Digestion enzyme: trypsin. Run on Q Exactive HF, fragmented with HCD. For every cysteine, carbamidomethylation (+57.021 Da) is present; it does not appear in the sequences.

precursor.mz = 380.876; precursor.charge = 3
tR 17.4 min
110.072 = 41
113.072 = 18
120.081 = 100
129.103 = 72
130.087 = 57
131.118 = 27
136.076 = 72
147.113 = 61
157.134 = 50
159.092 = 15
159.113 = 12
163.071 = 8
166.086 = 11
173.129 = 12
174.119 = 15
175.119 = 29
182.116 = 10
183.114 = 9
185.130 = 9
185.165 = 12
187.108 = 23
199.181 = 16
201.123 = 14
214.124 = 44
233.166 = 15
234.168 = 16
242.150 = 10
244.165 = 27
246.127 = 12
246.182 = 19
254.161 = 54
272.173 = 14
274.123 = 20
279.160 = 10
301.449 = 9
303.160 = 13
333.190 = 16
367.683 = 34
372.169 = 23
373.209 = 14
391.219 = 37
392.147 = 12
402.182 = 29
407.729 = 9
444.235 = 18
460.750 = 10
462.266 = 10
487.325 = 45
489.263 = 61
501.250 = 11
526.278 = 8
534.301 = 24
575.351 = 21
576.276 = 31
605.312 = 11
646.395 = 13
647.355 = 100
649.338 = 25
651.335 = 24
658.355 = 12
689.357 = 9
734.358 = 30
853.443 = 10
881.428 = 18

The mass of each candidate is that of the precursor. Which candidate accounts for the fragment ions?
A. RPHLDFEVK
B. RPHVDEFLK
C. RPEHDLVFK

It's B: RPHVDEFLK. Matched b and y ions: 5 for A, 10 for B and 3 for C.

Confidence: near certain, 99%
Assignments:
147.113 → y1 +K
651.335 → y5
444.235 → y7 2+ +HV
254.161 → b2 +RP
391.219 → b3 +H
605.312 → b5 +VD
303.160 → b5 2+
734.358 → b6 +E
367.683 → b6 2+
881.428 → b7 +F
129.103 → y1-H2O
130.087 → y1-NH3
373.209 → b3-H2O
187.108 → b3-H2O 2+
392.147 → int DEF
110.072 → immonium H
120.081 → immonium F